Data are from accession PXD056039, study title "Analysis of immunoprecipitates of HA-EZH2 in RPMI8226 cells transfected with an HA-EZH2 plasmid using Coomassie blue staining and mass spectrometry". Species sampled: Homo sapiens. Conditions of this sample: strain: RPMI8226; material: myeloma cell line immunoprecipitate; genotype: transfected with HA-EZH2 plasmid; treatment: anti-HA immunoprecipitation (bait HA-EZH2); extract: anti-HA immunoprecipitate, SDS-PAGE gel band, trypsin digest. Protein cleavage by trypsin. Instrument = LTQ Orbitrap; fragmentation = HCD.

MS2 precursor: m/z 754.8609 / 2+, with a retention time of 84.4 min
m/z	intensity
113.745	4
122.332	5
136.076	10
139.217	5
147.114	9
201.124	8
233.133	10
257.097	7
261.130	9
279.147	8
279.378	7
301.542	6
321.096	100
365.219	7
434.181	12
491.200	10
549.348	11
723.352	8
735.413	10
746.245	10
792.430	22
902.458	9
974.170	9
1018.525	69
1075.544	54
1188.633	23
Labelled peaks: 147.114 y1; 549.348 y5; 735.413 y7; 792.430 y8; 1018.525 y10; 1075.544 y11; 1188.633 y12; 321.096 b2; 434.181 b3; 491.200 b4; 257.097 b2-CH4SO; 233.133 internal M(ox)L-CO; 261.130 internal M(ox)L
Proposed sequence: (ac)-MM(ox)LGPEGGEGFVVK, 0.60 / (ac)-M(ox)MLGPEGGEGFVVK, 0.40
Too few site-determining ions to place the modification firmly.
Species: Homo sapiens
Precursor neutral mass: 1507.707 Da